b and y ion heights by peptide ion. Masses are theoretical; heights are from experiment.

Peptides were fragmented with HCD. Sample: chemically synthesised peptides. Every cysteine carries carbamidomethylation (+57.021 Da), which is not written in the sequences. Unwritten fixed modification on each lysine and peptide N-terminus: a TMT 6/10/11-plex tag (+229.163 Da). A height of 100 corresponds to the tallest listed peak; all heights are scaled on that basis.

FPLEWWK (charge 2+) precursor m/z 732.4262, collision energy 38
377.239 [100] = b1
376.276 [55] = y1
562.355 [41] = y2
1087.614 [34] = y6
748.434 [27] = y3
716.418 [22] = b4
877.477 [12] = y4
587.375 [9] = b3
902.497 [7] = b5
474.291 [6] = b2
990.561 [4] = y5
544.311 [2] = y6²⁺

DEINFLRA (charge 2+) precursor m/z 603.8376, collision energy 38
701.367 [100] = b4
474.240 [53] = b2
848.435 [52] = b5
587.324 [40] = b3
345.197 [34] = b1
862.478 [34] = y7
559.314 [26] = b7²⁺
733.436 [20] = y6
961.519 [14] = b6
620.352 [10] = y5
506.309 [9] = y4
359.240 [7] = y3
246.156 [4] = y2

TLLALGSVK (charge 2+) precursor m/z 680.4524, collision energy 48
331.218 [100] = b1
444.302 [79] = b2
557.386 [58] = b3
376.276 [43] = y1
628.423 [36] = b4
619.398 [18] = y4
475.344 [11] = y2
562.376 [8] = y3
732.482 [8] = y5
741.507 [6] = b5
798.529 [6] = b6
803.519 [6] = y6
885.561 [3] = b7
916.603 [2] = y7

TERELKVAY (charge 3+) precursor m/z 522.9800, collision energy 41
858.488 [100] = b5
460.260 [91] = b2
182.081 [84] = y1
308.684 [62] = b3²⁺
554.340 [50] = y7²⁺
331.218 [47] = b1
616.362 [47] = b3
709.445 [47] = y4
253.118 [41] = y2
951.571 [38] = y6
373.206 [34] = b4²⁺
822.529 [31] = y5
608.377 [22] = b6²⁺
429.748 [19] = b5²⁺
618.861 [16] = y8²⁺
745.404 [12] = b4
657.911 [6] = b7²⁺